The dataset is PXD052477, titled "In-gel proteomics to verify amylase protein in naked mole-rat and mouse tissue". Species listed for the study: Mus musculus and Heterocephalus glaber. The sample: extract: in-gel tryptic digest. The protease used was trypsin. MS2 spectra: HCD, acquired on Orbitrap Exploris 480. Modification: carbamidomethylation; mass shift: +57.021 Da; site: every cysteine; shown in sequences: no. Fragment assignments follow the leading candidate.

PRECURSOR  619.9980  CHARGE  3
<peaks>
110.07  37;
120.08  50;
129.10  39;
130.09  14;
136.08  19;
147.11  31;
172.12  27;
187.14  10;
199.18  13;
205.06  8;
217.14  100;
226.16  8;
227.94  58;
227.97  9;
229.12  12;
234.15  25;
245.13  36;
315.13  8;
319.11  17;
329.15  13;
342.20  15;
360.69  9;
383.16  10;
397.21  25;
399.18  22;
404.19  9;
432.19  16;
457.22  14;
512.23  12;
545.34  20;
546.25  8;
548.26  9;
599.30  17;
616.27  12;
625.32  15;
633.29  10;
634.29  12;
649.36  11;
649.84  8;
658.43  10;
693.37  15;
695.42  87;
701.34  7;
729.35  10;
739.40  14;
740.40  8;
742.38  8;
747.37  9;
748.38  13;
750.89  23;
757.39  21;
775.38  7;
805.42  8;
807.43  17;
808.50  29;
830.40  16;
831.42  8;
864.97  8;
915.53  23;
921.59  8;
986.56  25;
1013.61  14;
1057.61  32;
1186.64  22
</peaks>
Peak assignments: 147.11: y1, 545.34: y5, 658.43: y6, 915.53: y8, 986.56: y9, 1057.61: y10, 1186.64: y11, 693.37: y13^2, 750.89: y14^2, 807.43: y15^2, 245.13: b2, 129.10: y1-H2O, 130.09: y1-NH3, 742.38: y14-NH3^2, 217.14: a2, 315.13: int DAQ, 329.15: int AQE, 342.20: int LID
Plausible peptides:
#1 MLIDAQEAAEQLGKNVK (confident)
Elemental formula: C79H136N22O27S
Theoretical neutral mass: 1856.9666 Da
Precursor mass error: +3.0 ppm
Intensity explained: 37%
Neutral mass: 1856.972 Da
Probably co-isolated: M[Oxidation]GNIIPLNVPR/2 at m/z 620.35, with 205.06: b2, 319.11: b3, 432.19: b4, 695.42: y6, 808.50: y7, 921.59: y8